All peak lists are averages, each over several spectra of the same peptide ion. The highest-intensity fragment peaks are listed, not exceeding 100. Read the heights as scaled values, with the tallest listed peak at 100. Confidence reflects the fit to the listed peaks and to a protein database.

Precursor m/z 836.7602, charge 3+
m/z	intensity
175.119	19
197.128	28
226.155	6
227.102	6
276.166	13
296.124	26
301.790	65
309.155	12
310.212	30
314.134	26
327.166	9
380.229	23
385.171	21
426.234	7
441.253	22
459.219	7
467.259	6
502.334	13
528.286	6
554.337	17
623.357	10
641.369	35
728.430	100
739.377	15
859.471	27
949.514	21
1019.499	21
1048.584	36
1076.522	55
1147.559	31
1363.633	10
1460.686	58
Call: PVLMLSPGPGVPSEAGC(cam)MPELLTR
Reliability: 99%
Elemental formula: C109H182N28O33S3 | Calculated mass: 2507.2586 Da | Protein: Bifunctional protein TrpGD (trpGD, P00904) | Protein positions: 50-73 | Taxon: Escherichia coli | Order not shown by the fragments: P1-V2, P7-G10, S13-E14, P19-E20
Ions assigned:
y1 +R	175.119
y2 +T	276.166
y4 +LL	502.334
y6 +PE	728.430
y7 +M	859.471
y8 +C(cam)	1019.499
y9 +G	1076.522
y10 +A	1147.559
y12 +SE	1363.633
y13 +P	1460.686
b2 +PV	197.128
b3 +L	310.212
b4 +M	441.253
b5 +L	554.337
b6 +S	641.369
b10	949.514
b11 +V	1048.584
b6-18	623.357
internal-PE	227.102
internal-PSE-18	296.124
internal-PGPG	309.155
internal-PSE	314.134
internal-PSEA	385.171

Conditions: The sample comes from Escherichia coli. Acquired with HCD fragmentation.